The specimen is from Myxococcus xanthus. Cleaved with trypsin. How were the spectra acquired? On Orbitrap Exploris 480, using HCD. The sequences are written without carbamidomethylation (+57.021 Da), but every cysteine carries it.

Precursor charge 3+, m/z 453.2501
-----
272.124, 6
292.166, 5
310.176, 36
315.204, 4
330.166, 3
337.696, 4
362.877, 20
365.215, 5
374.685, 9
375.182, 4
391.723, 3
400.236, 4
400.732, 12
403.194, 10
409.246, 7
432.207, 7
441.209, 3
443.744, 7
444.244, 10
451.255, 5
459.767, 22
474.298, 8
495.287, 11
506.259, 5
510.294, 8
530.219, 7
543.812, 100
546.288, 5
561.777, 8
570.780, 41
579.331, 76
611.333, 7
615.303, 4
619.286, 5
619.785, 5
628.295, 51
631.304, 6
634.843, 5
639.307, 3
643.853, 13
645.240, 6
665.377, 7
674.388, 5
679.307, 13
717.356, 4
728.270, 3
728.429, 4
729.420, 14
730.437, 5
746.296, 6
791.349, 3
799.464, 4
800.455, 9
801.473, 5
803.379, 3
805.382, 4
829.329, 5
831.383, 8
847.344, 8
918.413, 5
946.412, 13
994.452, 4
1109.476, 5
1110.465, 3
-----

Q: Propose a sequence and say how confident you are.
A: AEAPAPRPAPQPR
Confidence: 0.99
Also possible: none in contention

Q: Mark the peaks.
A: y6 (665.377), y8^2 (459.767), y9^2 (495.287), y10^2 (543.812), y10^3 (362.877), y11^2 (579.331), y12^2 (643.853), b3 (272.124), y8-NH3^2 (451.255), y12-H2O^2 (634.843)
Looks chimeric with: TDEREDTTVYK [z=3] - y2 (310.176), y3 (409.246), y4 (510.294), b6 (746.296), b7 (847.344)